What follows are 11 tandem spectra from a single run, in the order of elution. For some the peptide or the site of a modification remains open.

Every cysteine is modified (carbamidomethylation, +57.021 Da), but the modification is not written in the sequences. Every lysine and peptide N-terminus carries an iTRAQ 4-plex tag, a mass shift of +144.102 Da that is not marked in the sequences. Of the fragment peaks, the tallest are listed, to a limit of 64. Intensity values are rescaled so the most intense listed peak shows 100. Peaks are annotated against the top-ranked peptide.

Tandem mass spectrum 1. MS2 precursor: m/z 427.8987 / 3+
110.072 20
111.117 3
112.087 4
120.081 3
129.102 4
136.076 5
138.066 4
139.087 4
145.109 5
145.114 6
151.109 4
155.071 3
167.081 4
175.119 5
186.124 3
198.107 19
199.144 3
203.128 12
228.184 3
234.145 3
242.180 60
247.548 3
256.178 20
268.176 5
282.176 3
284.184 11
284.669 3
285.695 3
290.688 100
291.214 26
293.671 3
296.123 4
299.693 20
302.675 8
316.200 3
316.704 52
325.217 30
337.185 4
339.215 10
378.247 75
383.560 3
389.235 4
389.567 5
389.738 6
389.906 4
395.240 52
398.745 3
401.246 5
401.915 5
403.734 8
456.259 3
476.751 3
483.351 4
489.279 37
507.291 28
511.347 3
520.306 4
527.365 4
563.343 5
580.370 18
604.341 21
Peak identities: y1 = 291.214; y3 = 507.291; y4 = 604.341; y4^2 = 302.675; b1^2 = 151.109; b3 = 511.347; b3^2 = 256.178; y3-H2O = 489.279; y4-H2O^2 = 293.671; y5-H3PO4^2 = 337.185; b4-H3PO4 = 580.370; b4-H3PO4^2 = 290.688; b5-H3PO4^2 = 339.215; a3 = 483.351; prec-H3PO4^3 = 395.240; imm. R-NH3 = 112.087; intact tag = 145.109
Possible identities:
1) RPIS[Phospho]PSEK (prob. 60%)
2) RPIPS[Phospho]SEK (prob. 10%)

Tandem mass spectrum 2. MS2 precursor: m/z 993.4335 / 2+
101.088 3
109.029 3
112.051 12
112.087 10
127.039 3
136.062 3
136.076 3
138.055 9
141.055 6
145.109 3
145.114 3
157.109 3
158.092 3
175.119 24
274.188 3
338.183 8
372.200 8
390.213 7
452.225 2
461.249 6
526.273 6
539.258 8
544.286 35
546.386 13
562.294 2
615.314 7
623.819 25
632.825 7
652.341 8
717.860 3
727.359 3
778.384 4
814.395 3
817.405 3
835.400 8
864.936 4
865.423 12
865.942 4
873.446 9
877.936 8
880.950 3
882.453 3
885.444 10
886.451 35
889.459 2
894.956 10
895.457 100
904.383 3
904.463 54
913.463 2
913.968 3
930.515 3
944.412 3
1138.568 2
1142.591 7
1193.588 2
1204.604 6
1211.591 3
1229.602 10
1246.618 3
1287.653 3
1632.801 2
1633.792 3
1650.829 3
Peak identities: y1 = 175.119; y2 = 338.183; y3 = 452.225; y4 = 539.258; y5 = 652.341; b3 = 390.213; b4 = 461.249; y1-H2O = 157.109; y1-NH3 = 158.092; y7-H3PO4 = 778.384; y8-H3PO4 = 865.423; y11-H3PO4^2 = 623.819; b3-H2O = 372.200; b5-H3PO4 = 544.286; int. PQRSG = 526.273; imm. R-NH3 = 112.087; imm. Y = 136.076; intact tag = 145.109
Possible identities:
1) SGTAT[Phospho]PQRSGS[Phospho]ISNYR (prob. 85%)
2) SGTAT[Phospho]PQRS[Phospho]GSISNYR (prob. 10%)
Calculated monoisotopic mass: 1984.8527 Da | Mass error: -0.1 ppm | Cleavages seen: 7 of 15

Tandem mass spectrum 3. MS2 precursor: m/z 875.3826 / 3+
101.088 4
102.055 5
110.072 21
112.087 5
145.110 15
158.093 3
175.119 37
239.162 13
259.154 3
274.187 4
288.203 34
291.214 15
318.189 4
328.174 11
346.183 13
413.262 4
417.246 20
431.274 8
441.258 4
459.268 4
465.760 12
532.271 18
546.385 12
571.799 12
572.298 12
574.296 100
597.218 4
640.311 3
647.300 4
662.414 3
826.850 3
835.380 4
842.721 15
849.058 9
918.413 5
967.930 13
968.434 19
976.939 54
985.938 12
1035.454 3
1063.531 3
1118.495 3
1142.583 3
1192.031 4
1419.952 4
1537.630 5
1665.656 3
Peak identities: y1 = 175.119; y2 = 288.203; y3 = 417.246; y4 = 532.271; y5 = 647.300; y8 = 918.413; y10 = 1118.495; b2 = 259.154; b3 = 346.183; b4 = 459.268; b5 = 574.296; y1-NH3 = 158.093; y19-H3PO4^2 = 976.939; b3-H2O = 328.174; b4-H2O = 441.258; a3 = 318.189; a4 = 431.274; prec-H3PO4^3 = 842.721; imm. E = 102.055; imm. H = 110.072; imm. R-NH3 = 112.087; intact tag = 145.110
Possible identities:
1) GGSLDPS[Phospho]HSSGRGSAEAAEDDEIR (prob. 35%)
2) GGSLDPSHSSGRGS[Phospho]AEAAEDDEIR (prob. 20%)
3) GGSLDPSHS[Phospho]SGRGSAEAAEDDEIR (prob. 20%)
4) GGSLDPSHSS[Phospho]GRGSAEAAEDDEIR (prob. 10%)

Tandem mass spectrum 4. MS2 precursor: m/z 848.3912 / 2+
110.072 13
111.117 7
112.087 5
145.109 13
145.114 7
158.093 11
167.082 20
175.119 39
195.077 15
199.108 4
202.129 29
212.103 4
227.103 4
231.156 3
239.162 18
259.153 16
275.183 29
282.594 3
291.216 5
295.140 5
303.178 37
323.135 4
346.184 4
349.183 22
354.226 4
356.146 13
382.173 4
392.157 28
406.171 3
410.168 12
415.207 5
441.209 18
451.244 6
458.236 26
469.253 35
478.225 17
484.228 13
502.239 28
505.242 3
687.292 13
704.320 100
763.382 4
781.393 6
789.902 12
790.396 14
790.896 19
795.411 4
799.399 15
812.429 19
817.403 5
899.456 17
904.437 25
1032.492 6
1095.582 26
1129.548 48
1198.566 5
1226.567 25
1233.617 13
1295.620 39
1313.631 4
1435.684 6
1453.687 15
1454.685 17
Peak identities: y1 = 175.119; y3 = 349.183; y4 = 478.225; y6 = 704.320; y7 = 817.403; y8 = 904.437; y9 = 1032.492; y10 = 1129.548; b1 = 202.129; b2 = 303.178; y1-NH3 = 158.093; y6-NH3 = 687.292; y11-H3PO4 = 1198.566; y12-H3PO4 = 1295.620; b4-H3PO4 = 469.253; b7-H3PO4 = 781.393; a2 = 275.183; prec-H3PO4^2 = 799.399; int. TP = 199.108; int. PE = 227.103; int. PEE = 356.146; imm. R-NH3 = 112.087; intact tag = 145.109
Possible identities:
1) GTPS[Phospho]PQSIPEESSR (prob. 99%)
Calculated monoisotopic mass: 1694.7634 Da | Mass error: +2.6 ppm | Cleavages seen: 10 of 13

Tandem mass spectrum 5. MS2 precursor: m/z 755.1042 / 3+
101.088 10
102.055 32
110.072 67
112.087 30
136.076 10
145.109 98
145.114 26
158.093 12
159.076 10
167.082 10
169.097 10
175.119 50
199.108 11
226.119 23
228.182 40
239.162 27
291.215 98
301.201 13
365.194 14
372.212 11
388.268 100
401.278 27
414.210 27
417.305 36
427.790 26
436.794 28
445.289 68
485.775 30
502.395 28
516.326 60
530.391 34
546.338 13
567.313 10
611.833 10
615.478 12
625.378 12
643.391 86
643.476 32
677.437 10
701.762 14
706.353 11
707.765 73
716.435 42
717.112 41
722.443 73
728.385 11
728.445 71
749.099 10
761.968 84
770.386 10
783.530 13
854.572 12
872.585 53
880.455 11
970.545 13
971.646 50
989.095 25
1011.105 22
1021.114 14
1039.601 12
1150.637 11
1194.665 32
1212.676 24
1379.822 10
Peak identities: y1 = 291.215; y2 = 388.268; y3 = 445.289; y4 = 546.338; y5 = 643.391; b1 = 417.305; b2 = 530.391; b3 = 643.476; b5^2 = 401.278; b6 = 872.585; b6^2 = 436.794; b7 = 971.646; y5-H2O = 625.378; y10-H3PO4 = 1194.665; b5-H2O = 783.530; b6-H2O = 854.572; b6-H2O^2 = 427.790; b12-H3PO4^2 = 761.968; a2 = 502.395; a3 = 615.478; prec-H3PO4^3 = 722.443; prec-H2O^3 = 749.099; int. GT = 159.076; int. PT = 199.108; int. PQ = 226.119; imm. R-NH3 = 112.087; intact tag = 145.109
Possible identities:
1) KLIGTAVPQRTS[Phospho]PTGPK (prob. 95%)
Calculated monoisotopic mass: 2262.2826 Da | Mass error: +3.6 ppm | Cleavages seen: 11 of 16

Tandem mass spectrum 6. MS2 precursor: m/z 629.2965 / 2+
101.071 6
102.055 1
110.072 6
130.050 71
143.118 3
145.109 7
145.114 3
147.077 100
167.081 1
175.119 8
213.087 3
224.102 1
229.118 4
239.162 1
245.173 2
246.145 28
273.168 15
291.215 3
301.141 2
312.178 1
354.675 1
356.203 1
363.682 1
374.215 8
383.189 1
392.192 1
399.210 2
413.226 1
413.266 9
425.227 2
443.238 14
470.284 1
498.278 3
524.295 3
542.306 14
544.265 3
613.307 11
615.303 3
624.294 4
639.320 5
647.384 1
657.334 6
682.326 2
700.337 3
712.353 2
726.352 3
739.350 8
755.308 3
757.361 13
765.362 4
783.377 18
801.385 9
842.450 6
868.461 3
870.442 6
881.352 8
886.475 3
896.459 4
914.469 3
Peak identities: y1 = 147.077; y2 = 246.145; b1 = 273.168; b2 = 374.215; b5 = 755.308; y1-NH3 = 130.050; y2-NH3 = 229.118; b2-H2O = 356.203; b3-H3PO4 = 443.238; b4-H3PO4 = 542.306; b5-H3PO4 = 657.334; b7-H3PO4 = 801.385; b7-H2O = 881.352; b8-H3PO4 = 914.469; a1 = 245.173; imm. Q = 101.071; intact tag = 145.109
Possible identities:
1) QTS[Phospho]VDSGIVQ (prob. 98%)
Calculated monoisotopic mass: 1256.5771 Da | Mass error: +1.0 ppm | Cleavages seen: 5 of 9

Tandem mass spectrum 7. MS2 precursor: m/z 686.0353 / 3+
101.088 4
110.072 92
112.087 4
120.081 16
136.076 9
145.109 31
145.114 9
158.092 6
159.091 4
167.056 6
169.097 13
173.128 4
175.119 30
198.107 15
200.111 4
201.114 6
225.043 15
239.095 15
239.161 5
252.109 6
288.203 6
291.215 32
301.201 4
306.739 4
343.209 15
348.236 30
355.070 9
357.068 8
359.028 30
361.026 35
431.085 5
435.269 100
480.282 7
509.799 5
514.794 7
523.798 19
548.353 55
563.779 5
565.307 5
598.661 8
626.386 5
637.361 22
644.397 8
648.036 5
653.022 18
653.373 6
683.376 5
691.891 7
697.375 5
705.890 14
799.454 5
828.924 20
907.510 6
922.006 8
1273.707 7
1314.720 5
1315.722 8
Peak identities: y1 = 291.215; y2 = 348.236; y3 = 435.269; y4 = 548.353; y5^2 = 343.209; y6 = 799.454; y11 = 1314.720; y9-NH3^2 = 565.307; b4-H3PO4 = 644.397; b7-H3PO4^2 = 480.282; b8-H3PO4^2 = 523.798; b8-H2O^2 = 563.779; b10-H3PO4 = 1273.707; b10-H3PO4^2 = 637.361; b11-H3PO4^2 = 705.890; prec-H3PO4^3 = 653.373; int. PA = 169.097; int. NH = 252.109; imm. H = 110.072; imm. F = 120.081; intact tag = 145.109; y11 isotope = 1315.722
Possible identities:
1) S[Phospho]ASKPAFSINHLSGK (prob. 50%)
2) SAS[Phospho]KPAFSINHLSGK (prob. 45%)

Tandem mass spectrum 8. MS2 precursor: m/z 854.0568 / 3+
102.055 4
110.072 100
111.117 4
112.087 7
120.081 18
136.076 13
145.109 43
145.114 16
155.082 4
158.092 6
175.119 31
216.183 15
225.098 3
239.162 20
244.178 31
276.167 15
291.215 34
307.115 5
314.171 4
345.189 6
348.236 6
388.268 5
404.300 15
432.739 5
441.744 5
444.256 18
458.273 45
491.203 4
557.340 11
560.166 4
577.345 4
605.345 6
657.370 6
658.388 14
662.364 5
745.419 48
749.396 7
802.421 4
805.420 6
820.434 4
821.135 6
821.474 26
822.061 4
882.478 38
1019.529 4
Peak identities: y1 = 175.119; y2 = 276.167; b1 = 244.178; b3 = 458.273; b4 = 605.345; b5 = 662.364; b6 = 749.396; b7 = 820.434; y1-NH3 = 158.092; y3-H3PO4 = 345.189; y4-H3PO4 = 444.256; y5-H3PO4 = 557.340; y6-H3PO4 = 658.388; y7-H3PO4 = 745.419; y8-H3PO4 = 882.478; y8-H3PO4^2 = 441.744; b7-H2O = 802.421; a1 = 216.183; a4 = 577.345; int. HS = 225.098; int. EHHS = 491.203; imm. E = 102.055; imm. H = 110.072; imm. R-NH3 = 112.087; imm. F = 120.081; imm. Y = 136.076; intact tag = 145.109
Possible identities:
1) VVDFGSATYDDEHHSTLVS[Phospho]TR (prob. 95%)
2) VVDFGSATYDDEHHSTLVST[Phospho]R (prob. 5%)
Calculated monoisotopic mass: 2559.1401 Da | Mass error: +3.3 ppm | Cleavages seen: 8 of 20

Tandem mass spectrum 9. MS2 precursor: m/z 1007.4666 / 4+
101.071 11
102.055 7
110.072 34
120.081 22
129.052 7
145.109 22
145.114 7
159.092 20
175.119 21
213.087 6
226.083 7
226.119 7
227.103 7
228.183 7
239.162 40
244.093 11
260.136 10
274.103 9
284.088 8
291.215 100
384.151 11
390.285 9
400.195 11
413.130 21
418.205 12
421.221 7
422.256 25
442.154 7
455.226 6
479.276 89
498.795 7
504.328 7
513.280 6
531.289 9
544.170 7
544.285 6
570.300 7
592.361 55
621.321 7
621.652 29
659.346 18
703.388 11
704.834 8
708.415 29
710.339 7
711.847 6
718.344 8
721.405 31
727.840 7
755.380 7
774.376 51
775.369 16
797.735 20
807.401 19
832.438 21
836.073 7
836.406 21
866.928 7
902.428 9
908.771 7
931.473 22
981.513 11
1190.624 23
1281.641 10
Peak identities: y1 = 291.215; y2 = 422.256; y3 = 479.276; y4 = 592.361; y5 = 721.405; b1 = 260.136; b3 = 418.205; b4 = 531.289; b5 = 659.346; b6 = 774.376; b21^3 = 902.428; y5-H2O = 703.388; y6-NH3 = 832.438; b3-H2O = 400.195; b4-H2O = 513.280; b14-H3PO4^2 = 931.473; int. QD = 244.093; imm. Q = 101.071; imm. E = 102.055; imm. F = 120.081; imm. W = 159.092; intact tag = 145.109
Possible identities:
1) DASLQDWEFGKRAS[Phospho]VSTNQDTDENDQELGMK (prob. 75%)
2) DASLQDWEFGKRASVS[Phospho]TNQDTDENDQELGMK (prob. 10%)

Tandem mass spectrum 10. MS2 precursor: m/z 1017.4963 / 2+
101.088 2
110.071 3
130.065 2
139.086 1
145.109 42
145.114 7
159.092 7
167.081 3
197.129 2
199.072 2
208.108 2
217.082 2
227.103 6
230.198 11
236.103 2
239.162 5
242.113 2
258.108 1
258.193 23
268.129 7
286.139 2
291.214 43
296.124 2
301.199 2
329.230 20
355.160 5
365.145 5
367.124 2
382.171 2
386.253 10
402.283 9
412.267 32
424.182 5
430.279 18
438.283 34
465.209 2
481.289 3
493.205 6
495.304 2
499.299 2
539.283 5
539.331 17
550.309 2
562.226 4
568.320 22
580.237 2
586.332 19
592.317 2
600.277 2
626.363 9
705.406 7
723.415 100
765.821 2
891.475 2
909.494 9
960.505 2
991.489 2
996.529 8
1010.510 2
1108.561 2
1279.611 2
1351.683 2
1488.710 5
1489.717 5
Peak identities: y1 = 291.214; y2 = 438.283; y3 = 539.331; y4 = 626.363; y5 = 723.415; y6 = 909.494; y7 = 996.529; b1 = 258.193; b2 = 329.230; b3 = 430.279; y5-H2O = 705.406; b3-H2O = 412.267; b4-H2O = 499.299; b5-H3PO4 = 586.332; a1 = 230.198; a3 = 402.283; int. PE = 227.103; int. EQ = 258.108; int. PST-H2O = 268.129; int. PST = 286.139; int. PEQ = 355.160; imm. W = 159.092; intact tag = 145.109
Possible identities:
1) LATSS[Phospho]PEQSWPSTFK (prob. 75%)
2) LATS[Phospho]SPEQSWPSTFK (prob. 25%)

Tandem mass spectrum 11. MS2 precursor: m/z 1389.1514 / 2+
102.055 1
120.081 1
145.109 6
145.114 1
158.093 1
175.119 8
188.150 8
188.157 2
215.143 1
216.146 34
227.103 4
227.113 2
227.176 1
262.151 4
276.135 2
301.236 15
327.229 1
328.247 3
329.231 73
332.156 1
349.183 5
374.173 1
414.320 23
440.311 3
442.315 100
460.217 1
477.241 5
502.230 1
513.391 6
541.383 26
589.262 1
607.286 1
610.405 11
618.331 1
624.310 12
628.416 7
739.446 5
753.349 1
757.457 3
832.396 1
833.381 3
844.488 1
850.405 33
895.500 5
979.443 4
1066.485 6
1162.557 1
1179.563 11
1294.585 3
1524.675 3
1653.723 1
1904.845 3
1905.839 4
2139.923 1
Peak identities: y1 = 175.119; y2 = 262.151; y3 = 349.183; y4 = 477.241; y5 = 624.310; y6 = 753.349; y7 = 850.405; y8 = 979.443; y9 = 1066.485; y10 = 1179.563; y11 = 1294.585; y13 = 1524.675; y14 = 1653.723; b1 = 216.146; b2 = 329.231; b3 = 442.315; b4 = 541.383; b5 = 628.416; b6 = 757.457; b7 = 844.488; y1-NH3 = 158.093; y3-NH3 = 332.156; y4-NH3 = 460.217; y5-NH3 = 607.286; y7-H2O = 832.396; y7-NH3 = 833.381; b5-H2O = 610.405; b6-H2O = 739.446; a1 = 188.150; a2 = 301.236; a3 = 414.320; a4 = 513.391; int. EP = 227.103; int. IL = 227.176; int. FQ = 276.135; int. PEF = 374.173; int. PEFQ = 502.230; int. PEFQS = 589.262; imm. E = 102.055; imm. F = 120.081; intact tag = 145.109
Possible identities:
1) AILVSESS[Phospho]IETEDLSEPEFQSSR (prob. 95%)
2) AILVSES[Phospho]SIETEDLSEPEFQSSR (prob. 5%)
Calculated monoisotopic mass: 2776.2814 Da | Mass error: +2.5 ppm | Cleavages seen: 20 of 22

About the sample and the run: Species of origin: Mus musculus. The study asks how type I interferon (IFN-α) changes protein phosphorylation in the brain. Primary mouse microglia and astrocytes were treated with IFN-α for 0, 5, 15 and 30 min, and cerebella of transgenic GIFN39 mice with brain-targeted IFN-α production were compared with wild-type mice. Conditions were multiplexed with isobaric labels, and peptides were split into phospho-enriched and non-phosphorylated populations with HILIC fractionation. Urea/thiourea lysis, reduction/alkylation, trypsin digestion, 4-plex iTRAQ labelling, phosphopeptide enrichment into single, multi and non-phosphorylated pools, offline HILIC fractionation (10 fractions), DDA on Q Exactive Plus. Sample details: material: primary astrocytes; extract: singly phosphorylated peptides; fraction: 2. Digestion was done with trypsin.